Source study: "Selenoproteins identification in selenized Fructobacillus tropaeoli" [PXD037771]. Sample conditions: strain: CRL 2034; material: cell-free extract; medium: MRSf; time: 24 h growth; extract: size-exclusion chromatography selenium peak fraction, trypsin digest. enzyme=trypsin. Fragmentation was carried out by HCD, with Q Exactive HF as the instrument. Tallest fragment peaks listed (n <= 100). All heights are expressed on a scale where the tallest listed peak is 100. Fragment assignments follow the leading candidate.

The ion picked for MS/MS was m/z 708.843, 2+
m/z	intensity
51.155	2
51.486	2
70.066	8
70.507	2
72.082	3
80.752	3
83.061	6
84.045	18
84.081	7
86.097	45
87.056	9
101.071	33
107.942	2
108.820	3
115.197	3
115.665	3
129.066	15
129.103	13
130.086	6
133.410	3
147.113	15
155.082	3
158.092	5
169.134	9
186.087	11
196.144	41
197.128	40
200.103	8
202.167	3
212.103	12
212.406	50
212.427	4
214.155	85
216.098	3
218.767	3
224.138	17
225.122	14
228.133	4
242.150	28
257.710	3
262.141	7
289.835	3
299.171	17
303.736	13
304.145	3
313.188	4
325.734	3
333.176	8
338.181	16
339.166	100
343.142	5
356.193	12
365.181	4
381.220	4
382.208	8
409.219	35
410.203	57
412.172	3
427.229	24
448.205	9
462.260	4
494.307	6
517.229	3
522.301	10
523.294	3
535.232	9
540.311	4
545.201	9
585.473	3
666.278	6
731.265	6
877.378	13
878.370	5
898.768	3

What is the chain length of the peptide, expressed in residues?
The peptide is 13 residues long.

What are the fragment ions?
[(147.113, "y1+"), (262.141, "y2+"), (333.176, "y3+"), (448.205, "y4+"), (535.232, "y5+"), (666.278, "y6+"), (877.378, "y8+"), (242.150, "b2+"), (356.193, "b3+"), (427.229, "b4+"), (540.311, "b5+"), (129.103, "y1-H2O+"), (130.086, "y1-NH3+"), (517.229, "y5-H2O+"), (224.138, "b2-H2O+"), (225.122, "b2-NH3+"), (338.181, "b3-H2O+"), (339.166, "b3-NH3+"), (409.219, "b4-H2O+"), (410.203, "b4-NH3+"), (522.301, "b5-H2O+"), (523.294, "b5-NH3+"), (101.071, "a1+"), (214.155, "a2+"), (158.092, "internal NA-CO"), (186.087, "internal NA"), (212.103, "internal PN"), (228.133, "internal IN"), (299.171, "internal INA"), (343.142, "internal PNM"), (545.201, "internal PNMSD"), (70.066, "P immonium"), (84.045, "Q-NH3 immonium"), (84.081, "K-NH3 immonium"), (86.097, "L/I immonium"), (87.056, "N immonium")]

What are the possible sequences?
{"QINALPNMSDADK": "very high"}

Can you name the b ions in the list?
b2, b3, b4 and b5.

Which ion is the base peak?
m/z 339.166, ion b3-NH3+, the first 3 residues (QIN), charge 1+ after loss of ammonia.

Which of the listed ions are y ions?
y1, y2, y3, y4, y5, y6 and y8.

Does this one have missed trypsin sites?
It has none.